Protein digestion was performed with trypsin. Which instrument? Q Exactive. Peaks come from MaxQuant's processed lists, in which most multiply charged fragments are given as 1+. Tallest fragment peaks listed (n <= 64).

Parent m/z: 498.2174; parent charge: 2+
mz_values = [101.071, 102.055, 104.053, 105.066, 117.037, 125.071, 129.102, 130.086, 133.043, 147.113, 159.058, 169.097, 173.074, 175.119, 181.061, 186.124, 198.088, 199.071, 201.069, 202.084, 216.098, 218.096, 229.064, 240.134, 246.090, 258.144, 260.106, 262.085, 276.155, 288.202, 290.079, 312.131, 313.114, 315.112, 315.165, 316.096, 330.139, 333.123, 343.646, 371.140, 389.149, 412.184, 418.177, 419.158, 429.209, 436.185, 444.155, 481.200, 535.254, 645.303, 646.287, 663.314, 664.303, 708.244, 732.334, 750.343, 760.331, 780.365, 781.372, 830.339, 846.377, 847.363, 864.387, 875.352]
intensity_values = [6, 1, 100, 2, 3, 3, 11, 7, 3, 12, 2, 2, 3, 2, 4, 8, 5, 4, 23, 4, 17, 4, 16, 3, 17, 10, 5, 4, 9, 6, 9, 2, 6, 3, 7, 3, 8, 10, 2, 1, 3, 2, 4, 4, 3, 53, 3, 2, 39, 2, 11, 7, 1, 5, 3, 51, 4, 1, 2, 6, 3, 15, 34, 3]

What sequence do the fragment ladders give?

The precursor is at m/z 498.2174, its charge is 2+, and its neutral mass is 994.420 Da.

y ladder, read from the C-terminal end, beginning with water plus a proton (19.018):
y1 147.113: +128.095 = K
y2 276.155: +129.042 = E
y3 436.185: +160.030 = C(+57.02)
y4 535.254: +99.069 = V
y5 663.314: +128.060 = Q
y6 750.343: +87.029 = S
y7 864.387: +114.044 = N
Subtracting the last y ion from MH+: 131.04 = M

b-ion ladder, read starting at the N-terminus, from a single proton (1.007):
b2 246.090: +245.083 = perhaps M + N (order unknown)
b3 333.123: +87.033 = S

The matching sequence is MNSQVC[+57.0215]EK, which has a calculated mass of 994.421 Da.

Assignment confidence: 99%
Interpreted peaks: imm(M) 104.053; y3 436.185; y6 750.343; y4 535.254; y7 864.387; b2 246.090; int. SQ 216.098; b2-NH3 229.064; y7-NH3 847.363; y1 147.113; y5-NH3 646.287; y1-H2O 129.102; y2-H2O 258.144; b3 333.123; y2 276.155; int. C[+57.0215]E 290.079; int. NSQ 330.139; int. SQV 315.165; y1-NH3 130.086; y5 663.314; imm(Q) 101.071; int. VC[+57.0215] 260.106; int. SQ-H2O 198.088; y3-NH3 419.158; a2 218.096; int. NS 202.084; int. C[+57.0215]E-CO 262.085; y3-H2O 418.177; imm(C(cam)) 133.043; int. NSQV 429.209; y7-H2O 846.377; b3-NH3 316.096; int. VC[+57.0215]E 389.149; y6-H2O 732.334; b3-H2O 315.112; b4-NH3 444.155; y5-H2O 645.303; int. NSQ-H2O 312.131; imm(E) 102.055; int. VC[+57.0215]E-H2O 371.140